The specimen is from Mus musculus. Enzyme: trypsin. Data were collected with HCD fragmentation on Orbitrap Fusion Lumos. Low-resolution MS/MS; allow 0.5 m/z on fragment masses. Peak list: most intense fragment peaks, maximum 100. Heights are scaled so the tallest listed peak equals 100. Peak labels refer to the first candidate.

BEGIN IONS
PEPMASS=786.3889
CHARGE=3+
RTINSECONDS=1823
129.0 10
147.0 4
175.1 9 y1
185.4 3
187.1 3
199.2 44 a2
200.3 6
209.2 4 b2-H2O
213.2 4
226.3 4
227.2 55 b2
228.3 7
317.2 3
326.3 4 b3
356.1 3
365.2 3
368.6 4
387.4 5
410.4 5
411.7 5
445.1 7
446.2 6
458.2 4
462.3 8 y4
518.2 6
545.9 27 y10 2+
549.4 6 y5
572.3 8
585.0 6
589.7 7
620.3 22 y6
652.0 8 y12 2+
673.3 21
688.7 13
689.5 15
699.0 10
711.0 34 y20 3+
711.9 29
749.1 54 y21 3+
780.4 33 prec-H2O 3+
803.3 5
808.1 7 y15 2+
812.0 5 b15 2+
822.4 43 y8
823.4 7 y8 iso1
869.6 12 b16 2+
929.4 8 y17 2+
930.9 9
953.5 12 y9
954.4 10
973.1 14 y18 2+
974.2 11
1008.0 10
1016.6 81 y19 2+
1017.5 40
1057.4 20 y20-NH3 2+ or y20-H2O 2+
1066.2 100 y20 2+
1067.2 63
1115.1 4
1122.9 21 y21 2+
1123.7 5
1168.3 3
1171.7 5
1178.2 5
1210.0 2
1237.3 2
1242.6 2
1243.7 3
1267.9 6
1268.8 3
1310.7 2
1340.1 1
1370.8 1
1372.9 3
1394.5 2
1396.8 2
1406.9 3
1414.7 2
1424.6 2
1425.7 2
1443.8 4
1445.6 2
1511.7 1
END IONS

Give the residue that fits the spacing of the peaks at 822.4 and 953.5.
Spacing 131.1 -> methionine (M), residue mass 131.0.

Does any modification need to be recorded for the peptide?
No reportable modification.

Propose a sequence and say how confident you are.
ILVSSSRPQSPDHMSDASISSR
Confidence in the match: very strong, 99%

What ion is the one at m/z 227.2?
The ion observed at m/z 227.2 is b2. It represents the first 2 residues (IL), charge 1+.

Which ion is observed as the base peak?
The m/z 1066.2 peak is y20 2+, meaning the last 20 residues (VSSSRPQSPDHMSDASISSR), charge 2+.

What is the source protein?
Capping protein inhibiting regulator of actin like (Cracdl, E9Q3M9), residues 180 to 201.

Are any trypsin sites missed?
No.